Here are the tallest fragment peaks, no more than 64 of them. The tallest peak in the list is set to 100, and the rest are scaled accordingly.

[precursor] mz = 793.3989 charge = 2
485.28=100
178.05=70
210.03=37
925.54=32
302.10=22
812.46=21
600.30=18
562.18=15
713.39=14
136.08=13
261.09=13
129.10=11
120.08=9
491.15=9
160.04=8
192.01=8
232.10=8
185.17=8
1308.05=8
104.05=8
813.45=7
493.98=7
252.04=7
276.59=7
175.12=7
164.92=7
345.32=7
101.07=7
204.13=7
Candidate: MEDDAVIVLDPVNR
How sure: 0.99
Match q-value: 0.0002
Interpreted peaks: Imm-M = 104.05, y1 = 175.12, b2 = 261.09, internal DDA = 302.10, y4 = 485.28, b4 = 491.15, b5 = 562.18, y5 = 600.30, y6 = 713.39, y7 = 812.46, y8 = 925.54

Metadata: The digestion used trypsin. Spectra were acquired on Orbitrap Fusion. Fragment peaks have been charge-reduced to 1+ wherever their charge could be determined.